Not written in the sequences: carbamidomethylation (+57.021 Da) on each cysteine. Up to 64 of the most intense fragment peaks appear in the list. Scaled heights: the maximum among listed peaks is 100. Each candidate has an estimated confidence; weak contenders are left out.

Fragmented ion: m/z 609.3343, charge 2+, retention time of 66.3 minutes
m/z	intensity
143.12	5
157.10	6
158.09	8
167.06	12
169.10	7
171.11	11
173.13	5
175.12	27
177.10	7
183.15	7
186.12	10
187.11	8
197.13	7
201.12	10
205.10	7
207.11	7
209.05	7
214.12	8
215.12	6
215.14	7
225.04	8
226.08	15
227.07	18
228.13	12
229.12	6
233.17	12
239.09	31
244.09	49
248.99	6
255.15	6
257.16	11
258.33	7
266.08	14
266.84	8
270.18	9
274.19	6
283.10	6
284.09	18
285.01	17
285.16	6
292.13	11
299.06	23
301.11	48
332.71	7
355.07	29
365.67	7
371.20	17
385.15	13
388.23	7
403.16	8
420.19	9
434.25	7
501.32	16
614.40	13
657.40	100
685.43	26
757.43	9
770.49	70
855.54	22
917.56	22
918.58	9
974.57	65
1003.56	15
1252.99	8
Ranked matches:
#1 DQGFLGVINVR: very high
Formula: C54H88N16O16
Calculated monoisotopic mass: 1216.6564 Da
Precursor error: -1.9 ppm
Cleavages seen: 8 of 10
From protein: E3 ubiquitin-protein ligase (MMYC01_201481, A0A175VV08)
Position in protein: 90-100
Precursor neutral mass: 1216.654 Da
What each peak is: y1 175.12; y2 274.19; y3 388.23; y4 501.32; y6 657.40; y7 770.49; y8 917.56; y9 974.57; b2 244.09; b3 301.11; y1-17 158.09; y2-17 257.16; y3-17 371.20; b2-18 226.08; b2-17 227.07; b3-18 283.10; b3-17 284.09; internal LG-28 143.12; internal GV 157.10; internal LG 171.11; internal GF-28 177.10; internal NV-28 186.12; internal GF 205.10; internal NV 214.12; internal IN 228.13; internal LGV 270.18

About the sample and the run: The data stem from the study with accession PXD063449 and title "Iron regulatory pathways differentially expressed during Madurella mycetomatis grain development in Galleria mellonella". Species of origin: Madurella mycetomatis. Protease for the digest: trypsin. Which instrument and fragmentation? Q Exactive and HCD.